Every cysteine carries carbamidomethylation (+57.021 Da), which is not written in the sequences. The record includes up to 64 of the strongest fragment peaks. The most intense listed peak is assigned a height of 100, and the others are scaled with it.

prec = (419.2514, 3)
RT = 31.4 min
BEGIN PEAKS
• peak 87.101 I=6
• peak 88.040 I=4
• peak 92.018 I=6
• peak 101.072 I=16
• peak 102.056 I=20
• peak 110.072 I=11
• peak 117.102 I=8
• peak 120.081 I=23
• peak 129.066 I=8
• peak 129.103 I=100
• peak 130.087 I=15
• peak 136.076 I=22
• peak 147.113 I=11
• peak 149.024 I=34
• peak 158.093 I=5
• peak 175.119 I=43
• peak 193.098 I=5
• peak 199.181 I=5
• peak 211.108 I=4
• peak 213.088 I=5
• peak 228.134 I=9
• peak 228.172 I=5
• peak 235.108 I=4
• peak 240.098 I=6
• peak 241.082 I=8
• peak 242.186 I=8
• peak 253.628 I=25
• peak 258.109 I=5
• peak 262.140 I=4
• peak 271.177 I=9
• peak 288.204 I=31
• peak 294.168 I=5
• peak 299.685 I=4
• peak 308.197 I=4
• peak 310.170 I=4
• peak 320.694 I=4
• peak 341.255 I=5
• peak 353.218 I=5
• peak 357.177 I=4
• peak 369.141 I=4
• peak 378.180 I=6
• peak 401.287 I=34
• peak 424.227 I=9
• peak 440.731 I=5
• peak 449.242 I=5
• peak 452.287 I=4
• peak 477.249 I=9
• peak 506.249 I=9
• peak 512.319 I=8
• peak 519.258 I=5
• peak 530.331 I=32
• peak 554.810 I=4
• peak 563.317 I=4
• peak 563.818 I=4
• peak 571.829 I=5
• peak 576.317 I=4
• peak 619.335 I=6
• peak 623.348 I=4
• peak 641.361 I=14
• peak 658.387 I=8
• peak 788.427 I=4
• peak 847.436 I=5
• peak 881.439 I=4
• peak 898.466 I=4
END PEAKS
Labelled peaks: 175.119 y1; 401.287 y3; 530.331 y4; 288.204 y2; 102.056 immonium E; 101.072 immonium Q; 641.361 y5-NH3; 271.177 y2-NH3; 242.186 b2; 512.319 y4-H2O; 658.387 y5; 571.829 y9^2+; 341.255 b3; 158.093 y1-NH3; 449.242 y7-H2O^2+; 563.818 y9-NH3^2+ isotope; 898.466 y7-NH3; 563.317 y9-NH3^2+; 320.694 y5-H2O^2+; 357.177 int VQE; 452.287 b4-NH3; 299.685 b5^2+
Best match: LKVQEQELLR
ID confidence: near certain
Modifications: none; Bond coverage: 8 of 9; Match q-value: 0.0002; Observed mass: 1254.732 Da; Residues whose order the peaks leave open: Q4-E5

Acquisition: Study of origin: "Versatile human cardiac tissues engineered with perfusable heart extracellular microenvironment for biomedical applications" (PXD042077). The sample material stems from Sus scrofa domesticus. Porcine hearts decellularized and processed to ECM hydrogel; bottom-up proteomics digestion; LC-MS/MS on Q Exactive HF. Experimental condition: material: decellularized heart extracellular matrix hydrogel. Digestion enzyme: trypsin. Fragmentation: HCD; instrument: Q Exactive HF.